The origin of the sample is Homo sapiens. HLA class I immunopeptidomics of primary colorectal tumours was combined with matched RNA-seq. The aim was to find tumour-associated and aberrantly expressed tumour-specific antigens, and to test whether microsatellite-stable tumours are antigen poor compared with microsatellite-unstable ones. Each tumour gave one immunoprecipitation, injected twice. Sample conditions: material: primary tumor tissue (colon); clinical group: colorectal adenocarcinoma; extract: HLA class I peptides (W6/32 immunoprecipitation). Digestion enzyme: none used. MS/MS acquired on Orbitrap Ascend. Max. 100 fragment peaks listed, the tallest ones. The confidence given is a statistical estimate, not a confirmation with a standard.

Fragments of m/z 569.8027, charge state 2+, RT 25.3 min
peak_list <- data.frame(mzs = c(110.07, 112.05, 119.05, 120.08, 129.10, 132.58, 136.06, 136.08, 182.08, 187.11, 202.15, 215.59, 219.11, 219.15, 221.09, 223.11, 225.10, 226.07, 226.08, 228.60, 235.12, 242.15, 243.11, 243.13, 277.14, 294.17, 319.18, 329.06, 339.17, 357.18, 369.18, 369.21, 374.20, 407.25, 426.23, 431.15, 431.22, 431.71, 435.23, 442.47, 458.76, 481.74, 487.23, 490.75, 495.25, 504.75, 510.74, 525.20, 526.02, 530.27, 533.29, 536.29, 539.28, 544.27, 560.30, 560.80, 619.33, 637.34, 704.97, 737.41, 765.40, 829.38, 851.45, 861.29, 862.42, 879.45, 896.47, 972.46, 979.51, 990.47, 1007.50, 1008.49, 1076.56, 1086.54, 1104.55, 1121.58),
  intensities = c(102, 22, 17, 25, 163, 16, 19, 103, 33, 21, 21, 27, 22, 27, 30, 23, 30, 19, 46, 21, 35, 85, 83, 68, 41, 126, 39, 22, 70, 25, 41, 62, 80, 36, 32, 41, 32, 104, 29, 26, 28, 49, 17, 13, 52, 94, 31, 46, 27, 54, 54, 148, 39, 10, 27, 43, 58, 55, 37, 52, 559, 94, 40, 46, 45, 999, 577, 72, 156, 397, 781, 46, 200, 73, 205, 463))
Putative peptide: HRIETQNQL (confidence 99%)
Modified residues: none
Chemical formula: C47H79N17O16
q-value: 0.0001
From protein: Dysferlin (DYSF, O75923)
Protein positions: 670-678
Species: Homo sapiens
Residues whose order the peaks leave open: H1-R2
Peak annotations: imm(H) 110.07, y2-18 242.15, internal QN 243.11, y2-17 243.13, b2-17 277.14, b2 294.17, b5^2 319.18, y3-17 357.18, y3 374.20, b3 407.25, b7-18^2 431.22, b7-17^2 431.71, b8-18^2 495.25, b4 536.29, precursor-18^2 560.80, b5-18 619.33, b5 637.34, a6 737.41, b6 765.40, a7 851.45, b7-17 862.42, b7 879.45, a8 979.51, b8-17 990.47, b8 1007.50